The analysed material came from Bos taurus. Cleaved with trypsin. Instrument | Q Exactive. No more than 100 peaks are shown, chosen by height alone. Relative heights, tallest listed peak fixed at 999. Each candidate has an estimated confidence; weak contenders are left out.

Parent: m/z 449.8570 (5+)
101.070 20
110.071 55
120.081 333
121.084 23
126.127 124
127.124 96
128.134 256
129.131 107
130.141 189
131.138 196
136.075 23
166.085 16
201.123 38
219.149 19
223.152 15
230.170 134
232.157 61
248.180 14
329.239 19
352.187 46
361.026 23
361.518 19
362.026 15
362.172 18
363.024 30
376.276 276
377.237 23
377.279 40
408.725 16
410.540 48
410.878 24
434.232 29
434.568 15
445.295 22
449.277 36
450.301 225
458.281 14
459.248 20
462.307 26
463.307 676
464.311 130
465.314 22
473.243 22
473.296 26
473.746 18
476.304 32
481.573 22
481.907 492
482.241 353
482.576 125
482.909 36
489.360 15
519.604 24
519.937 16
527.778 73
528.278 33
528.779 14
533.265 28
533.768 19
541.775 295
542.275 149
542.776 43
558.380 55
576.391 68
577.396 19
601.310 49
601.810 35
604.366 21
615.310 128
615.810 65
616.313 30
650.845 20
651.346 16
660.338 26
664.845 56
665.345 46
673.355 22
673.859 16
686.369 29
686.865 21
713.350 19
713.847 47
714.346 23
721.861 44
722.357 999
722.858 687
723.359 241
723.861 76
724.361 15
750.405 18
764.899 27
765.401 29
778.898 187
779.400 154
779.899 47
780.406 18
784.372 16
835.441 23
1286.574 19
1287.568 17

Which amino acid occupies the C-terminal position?
K, that is, lysine.

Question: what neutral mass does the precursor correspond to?
It is 2244.249 Da, since (m/z − 1.00728) × 5 gives that value.

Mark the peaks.
376.276 is y1 +K[TMT6plex], 463.307 is y2 +S, 232.157 is y2^2+, 576.391 is y3 +L, 329.239 is b1 +[TMT6plex]-V, 458.281 is b2 +E, 660.338 is b4 +SD, 408.725 is b5^2+ +R, 473.243 is b6^2+ +E, 541.775 is b7^2+ +H, 361.518 is b7^3+, 615.310 is b8^2+ +F, 410.540 is b8^3+, 664.845 is b9^2+ +V, 722.357 is b10^2+ +D, 481.907 is b10^3+, 778.898 is b11^2+ +L, 519.604 is b11^3+, 835.441 is b12^2+ +L, 445.295 is y2-18, 223.152 is y2-18^2+, 558.380 is y3-18, 533.265 is b7-17^2+, 713.350 is b10-18^2+, 713.847 is b10-17^2+, 201.123 is internal LS, 362.172 is internal FVD, 110.071 is imm. H, 120.081 is imm. F, 230.170 is cleaved tag, 126.127 is tag reporter, 127.124 is tag reporter, 128.134 is tag reporter, 129.131 is tag reporter, 130.141 is tag reporter, 131.138 is tag reporter, 121.084 is imm. F iso1, 377.279 is y1 iso1, 410.878 is b8^3+ iso1, 464.311 is y2 iso1, 465.314 is y2 iso2, 473.746 is b6^2+ iso1, 482.241 is b10^3+ iso1, 482.576 is b10^3+ iso2, 482.909 is b10^3+ iso3, 519.937 is b11^3+ iso1, 533.768 is b7-17^2+ iso1, 542.275 is b7^2+ iso1, 542.776 is b7^2+ iso2, 577.396 is y3 iso1, 615.810 is b8^2+ iso1, 616.313 is b8^2+ iso2, 665.345 is b9^2+ iso1, 714.346 is b10-17^2+ iso1, 722.858 is b10^2+ iso1, 723.359 is b10^2+ iso2, 723.861 is b10^2+ iso3, 779.400 is b11^2+ iso1, 779.899 is b11^2+ iso2, 780.406 is b11^2+ iso3

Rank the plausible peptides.
1. [TMT6plex]-VESDREHFVDLLLSK[TMT6plex]: firm